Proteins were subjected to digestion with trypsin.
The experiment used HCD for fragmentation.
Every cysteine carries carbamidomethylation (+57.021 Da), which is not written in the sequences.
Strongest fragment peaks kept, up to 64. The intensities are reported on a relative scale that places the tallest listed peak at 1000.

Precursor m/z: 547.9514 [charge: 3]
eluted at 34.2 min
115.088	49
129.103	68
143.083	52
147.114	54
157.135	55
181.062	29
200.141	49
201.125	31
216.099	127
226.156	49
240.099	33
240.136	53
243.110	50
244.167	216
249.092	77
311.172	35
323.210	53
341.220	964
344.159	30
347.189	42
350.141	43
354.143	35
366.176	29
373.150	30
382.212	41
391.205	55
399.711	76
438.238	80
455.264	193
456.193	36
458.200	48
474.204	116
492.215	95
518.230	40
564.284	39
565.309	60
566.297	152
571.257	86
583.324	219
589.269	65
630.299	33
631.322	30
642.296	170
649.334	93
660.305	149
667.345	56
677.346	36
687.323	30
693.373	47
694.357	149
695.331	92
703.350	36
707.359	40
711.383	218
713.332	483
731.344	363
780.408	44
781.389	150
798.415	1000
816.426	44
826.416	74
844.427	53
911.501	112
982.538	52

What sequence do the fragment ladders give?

The precursor appears at m/z 547.9514 with charge 3+; its neutral mass is 1640.832 Da.

y ions, from the C-terminus, starting at water plus a proton (19.018):
y1 147.114: +128.096 = K
y2 244.167: +97.053 = P
y3 341.220: +97.053 = P
y4 455.264: +114.044 = N
y5 583.324: +128.060 = Q
y6 711.383: +128.059 = Q
y7 798.415: +87.032 = S
y8 911.501: +113.086 = L/I
y9 982.538: +71.037 = A
Beyond the last y ion, up to the whole peptide (MH+): 659.30 = a stretch of undetermined residues

b ladder from the N-terminus, baseline proton = 1.007:
b2 143.083: +142.076 = perhaps A + A
b(n) 492.215: +349.132 = a gap that could be W + Y
b(n) 589.269: +97.054 = P
b(n) 660.305: +71.036 = A
b(n) 731.344: +71.039 = A
b(n) 844.427: +113.083 = L/I

Reading, N- to C-terminus: [142.076 Da][349.132 Da]PAALSQQNPPK (unresolved stretches are given as masses). L is written for L/I.

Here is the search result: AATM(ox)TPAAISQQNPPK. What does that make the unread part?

142.076 Da is AA, whose residues add up to 142.074.
349.132 Da is TM(ox)T, whose residues add up to 349.131.
The peptide's calculated mass is 1640.819 Da.

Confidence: 99%
Fragment annotation:
ion	m/z
y1	147.114
y2	244.167
y3	341.220
y4	455.264
y5	583.324
y6	711.383
y7	798.415
y7++	399.711
y8	911.501
y9	982.538
b2	143.083
b5	492.215
b6	589.269
b7	660.305
b8	731.344
b9	844.427
y1-H2O	129.103
y2-H2O	226.156
y3-H2O	323.210
y4-NH3	438.238
y5-NH3	566.297
y6-NH3	694.357
y7-H2O	780.408
y7-NH3	781.389
b5-H2O	474.204
b6-H2O	571.257
b7-H2O	642.296
b8-CH4SO	667.345
b8-H2O	713.332
b9-H2O	826.416
a2	115.088
a8	703.350
internal IS	201.125
internal SQ	216.099
internal PAA	240.136
internal QN	243.110
internal TM(ox)	249.092
internal SQQ	344.159
internal TM(ox)T	350.141
internal SQQN	458.200